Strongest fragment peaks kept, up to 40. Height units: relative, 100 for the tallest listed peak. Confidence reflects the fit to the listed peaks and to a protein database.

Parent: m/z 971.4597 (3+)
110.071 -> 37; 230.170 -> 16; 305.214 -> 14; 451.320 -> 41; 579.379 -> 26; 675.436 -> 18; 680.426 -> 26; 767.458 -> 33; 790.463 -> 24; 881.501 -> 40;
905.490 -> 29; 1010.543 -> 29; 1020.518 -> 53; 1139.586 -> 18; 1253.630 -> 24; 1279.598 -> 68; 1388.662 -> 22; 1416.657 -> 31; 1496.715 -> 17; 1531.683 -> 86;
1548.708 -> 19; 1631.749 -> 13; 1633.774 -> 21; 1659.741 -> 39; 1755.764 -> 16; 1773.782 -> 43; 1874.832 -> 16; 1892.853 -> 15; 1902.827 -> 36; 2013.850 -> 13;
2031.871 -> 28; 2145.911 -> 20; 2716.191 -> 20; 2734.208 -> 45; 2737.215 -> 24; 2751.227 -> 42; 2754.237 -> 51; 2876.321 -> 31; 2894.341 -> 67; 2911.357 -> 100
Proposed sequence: [Acetyl]-SLK[TMTpro]DDDSGDHDQNEENSTQK[TMTpro] [firm]
Modified residues: acetylation on the N-terminus, a TMTpro tag on K3 and a TMTpro tag on K20; Calculated monoisotopic mass: 2911.3565 Da; Share of listed intensity explained: 68%; From protein: Cholinergic receptor nicotinic gamma subunit (Eif4e2, A0A0G2K933); Precursor neutral mass: 2911.357 Da
Identified fragments:
b11	1531.683
b9	1279.598
b6	1020.518
b13	1773.782
y1	451.320
y5	881.501
b12	1659.741
immonium H	110.071
b14	1902.827
y4	767.458
b10	1416.657
b5	905.490
y6	1010.543
b15	2031.871
y2	579.379
y3	680.426
b4	790.463
y8	1253.630
a10	1388.662
y11	1633.774
b16	2145.911
y7	1139.586
b3	675.436
y10	1496.715
y14-H2O	1874.832
b13-H2O	1755.764
y14	1892.853
tag ion	305.214
b15-H2O	2013.850
a12	1631.749

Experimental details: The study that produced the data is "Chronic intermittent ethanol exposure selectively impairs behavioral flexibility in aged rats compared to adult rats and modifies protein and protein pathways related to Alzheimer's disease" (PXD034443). Sample from Rattus norvegicus. Recorded for this sample: material: hippocampus; time: aged (70 weeks old at start); tmt mix: ethanol gavage and water gavage rats; fraction: 5. The digestion used trypsin. Spectrometer: Q Exactive HF.